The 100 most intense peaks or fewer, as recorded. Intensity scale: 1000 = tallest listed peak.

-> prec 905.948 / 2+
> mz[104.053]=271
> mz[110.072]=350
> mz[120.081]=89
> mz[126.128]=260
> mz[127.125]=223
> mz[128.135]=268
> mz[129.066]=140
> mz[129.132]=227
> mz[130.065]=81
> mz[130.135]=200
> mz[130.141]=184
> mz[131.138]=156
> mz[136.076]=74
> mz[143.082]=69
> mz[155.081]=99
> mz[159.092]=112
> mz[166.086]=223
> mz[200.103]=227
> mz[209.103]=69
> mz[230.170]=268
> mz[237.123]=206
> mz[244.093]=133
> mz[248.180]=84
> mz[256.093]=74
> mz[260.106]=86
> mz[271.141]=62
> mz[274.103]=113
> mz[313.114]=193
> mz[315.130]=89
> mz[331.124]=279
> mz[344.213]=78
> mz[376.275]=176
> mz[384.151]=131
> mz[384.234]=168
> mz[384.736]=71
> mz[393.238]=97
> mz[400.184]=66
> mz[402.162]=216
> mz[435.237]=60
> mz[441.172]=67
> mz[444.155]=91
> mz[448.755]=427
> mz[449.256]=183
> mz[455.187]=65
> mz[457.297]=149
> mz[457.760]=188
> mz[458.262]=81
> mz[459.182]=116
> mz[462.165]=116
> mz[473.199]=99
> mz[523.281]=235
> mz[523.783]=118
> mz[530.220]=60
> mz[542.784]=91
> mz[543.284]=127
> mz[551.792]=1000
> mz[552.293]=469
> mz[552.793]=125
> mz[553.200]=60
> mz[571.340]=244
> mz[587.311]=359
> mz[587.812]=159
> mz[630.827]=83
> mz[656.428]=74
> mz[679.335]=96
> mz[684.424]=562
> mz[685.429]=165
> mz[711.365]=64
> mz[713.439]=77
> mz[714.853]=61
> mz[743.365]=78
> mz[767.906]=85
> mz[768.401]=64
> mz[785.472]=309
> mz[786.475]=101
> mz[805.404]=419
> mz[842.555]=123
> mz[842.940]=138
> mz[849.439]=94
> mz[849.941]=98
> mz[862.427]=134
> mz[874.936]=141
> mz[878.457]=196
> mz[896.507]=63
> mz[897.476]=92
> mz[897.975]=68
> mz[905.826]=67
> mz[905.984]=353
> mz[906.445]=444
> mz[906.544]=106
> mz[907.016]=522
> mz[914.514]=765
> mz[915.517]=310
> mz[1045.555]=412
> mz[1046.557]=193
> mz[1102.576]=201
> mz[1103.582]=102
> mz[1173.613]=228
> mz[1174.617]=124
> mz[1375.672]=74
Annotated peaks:
104.05 imm M
120.08 imm F
126.13 reporter ion
127.13 reporter ion
128.14 reporter ion
129.13 reporter ion
130.14 reporter ion
130.14 reporter ion
131.14 reporter ion
166.09 y(1)
200.10 internal AGA
230.17 tag ion
237.12 y(2)
244.09 internal DAG
256.09 internal ASD-H2O
260.11 internal MGA
271.14 internal AGAA
274.10 internal ASD
315.13 internal DAGA
331.12 internal GASD
344.21 b(1)
457.30 b(2)
571.34 b(3)
656.43 a(4)
684.42 b(4)
685.43 b(4) isotope
785.47 b(5)
786.48 b(5) isotope
896.51 b(6)-H2O
914.51 b(6)
915.52 b(6) isotope
1045.56 b(7)
1046.56 b(7) isotope
1102.58 b(8)
1103.58 b(8) isotope
1173.61 b(9)
1174.62 b(9) isotope
1375.67 b(11)
Best candidate: (+229.16)-NINITEMGASDAGAAF (confidence 0.99)
Mods: a TMT 6/10/11-plex tag on the N-terminus | Molecular formula: C74[13C]4H124N19[15N]O27S | Calculated monoisotopic mass: 1809.8770 Da | Intensity explained: 44% | Backbone bonds with an ion: 12 of 15 | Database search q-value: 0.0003 | Neutral mass: 1809.881 Da | Termini: one end was not made by the enzyme | Order not fixed by the main ion series: S10-D11, A12-A14

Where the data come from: Taxon: Oceanidesulfovibrio marinus. Experimental condition: run type: fraction series; strain: CS1; material: cells. For digestion, trypsin was used. Note that the data were acquired on Q Exactive Plus with HCD fragmentation.